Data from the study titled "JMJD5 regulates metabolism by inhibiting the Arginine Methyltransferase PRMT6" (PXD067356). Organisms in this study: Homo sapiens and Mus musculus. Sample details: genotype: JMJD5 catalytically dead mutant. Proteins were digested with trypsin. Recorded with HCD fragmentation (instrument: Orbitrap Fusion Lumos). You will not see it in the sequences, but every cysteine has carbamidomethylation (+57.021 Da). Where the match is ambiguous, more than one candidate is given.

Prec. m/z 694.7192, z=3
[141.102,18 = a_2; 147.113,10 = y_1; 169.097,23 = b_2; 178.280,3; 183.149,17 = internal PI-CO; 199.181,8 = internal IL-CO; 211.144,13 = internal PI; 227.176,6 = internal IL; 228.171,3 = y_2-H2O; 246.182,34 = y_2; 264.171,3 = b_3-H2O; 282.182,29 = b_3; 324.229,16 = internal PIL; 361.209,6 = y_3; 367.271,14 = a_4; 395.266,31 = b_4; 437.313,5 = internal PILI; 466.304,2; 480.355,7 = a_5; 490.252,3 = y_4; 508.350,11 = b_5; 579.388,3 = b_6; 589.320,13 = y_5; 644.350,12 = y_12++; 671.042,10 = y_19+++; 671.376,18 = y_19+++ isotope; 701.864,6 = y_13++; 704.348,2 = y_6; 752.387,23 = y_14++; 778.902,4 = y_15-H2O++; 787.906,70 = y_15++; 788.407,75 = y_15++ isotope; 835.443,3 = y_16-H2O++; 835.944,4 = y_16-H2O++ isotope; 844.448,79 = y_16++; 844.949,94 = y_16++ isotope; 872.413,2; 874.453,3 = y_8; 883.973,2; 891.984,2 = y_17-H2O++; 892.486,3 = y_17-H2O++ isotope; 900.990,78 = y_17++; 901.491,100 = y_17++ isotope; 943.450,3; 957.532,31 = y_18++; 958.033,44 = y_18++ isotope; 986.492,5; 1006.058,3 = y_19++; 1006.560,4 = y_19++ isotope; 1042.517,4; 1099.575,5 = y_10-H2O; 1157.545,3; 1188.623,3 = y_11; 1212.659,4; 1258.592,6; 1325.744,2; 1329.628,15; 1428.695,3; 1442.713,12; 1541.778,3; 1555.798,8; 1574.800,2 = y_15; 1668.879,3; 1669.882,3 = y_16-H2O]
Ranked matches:
  APILIATDVASRGLDVEDVK	almost certain
Modifications: none | Elemental formula: C91H156N24O31 | Mass error: -0.5 ppm | Intensity explained: 92% | Backbone bonds with an ion: 16 of 19 | Order not shown by the fragments: A10-R12, G13-L14